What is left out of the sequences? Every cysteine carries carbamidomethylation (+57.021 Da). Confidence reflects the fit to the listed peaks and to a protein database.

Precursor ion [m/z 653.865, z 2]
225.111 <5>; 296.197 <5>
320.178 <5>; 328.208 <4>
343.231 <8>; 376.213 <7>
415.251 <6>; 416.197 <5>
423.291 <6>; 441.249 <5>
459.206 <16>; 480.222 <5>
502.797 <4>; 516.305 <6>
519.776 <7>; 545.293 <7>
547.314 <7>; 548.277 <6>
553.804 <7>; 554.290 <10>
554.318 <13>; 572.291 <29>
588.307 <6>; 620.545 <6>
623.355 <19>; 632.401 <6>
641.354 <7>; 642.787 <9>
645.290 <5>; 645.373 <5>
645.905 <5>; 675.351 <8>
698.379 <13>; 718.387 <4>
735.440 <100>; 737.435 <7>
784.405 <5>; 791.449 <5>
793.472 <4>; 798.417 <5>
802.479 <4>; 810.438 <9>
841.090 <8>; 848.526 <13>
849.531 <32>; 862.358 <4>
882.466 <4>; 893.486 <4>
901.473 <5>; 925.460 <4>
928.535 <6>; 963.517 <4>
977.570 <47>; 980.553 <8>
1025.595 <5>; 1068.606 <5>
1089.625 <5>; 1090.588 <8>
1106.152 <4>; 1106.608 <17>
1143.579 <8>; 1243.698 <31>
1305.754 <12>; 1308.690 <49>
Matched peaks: 459.206 -> b4+ | 545.293 -> y8-NH3++ | 553.804 -> y8++ | 554.290 -> b5-H2O+ | 572.291 -> b5+ | 735.440 -> y5+ | 848.526 -> y6+ | 977.570 -> y7+ | 1106.608 -> y8+ | 1143.579 -> b9-NH3+
Sequence: SLEELLNK[hydroxyisobutyryl]FK
Match confidence: 20%
Runners-up: SLEELLNKFK[hydroxyisobutyryl], 15%
Neutral mass: 1305.715 Da

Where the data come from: Sample species: Mus musculus. Digest: trypsin. Acquisition instrument: timsTOF Pro. Where isotope peaks gave a fragment's charge, it was converted to its singly charged m/z.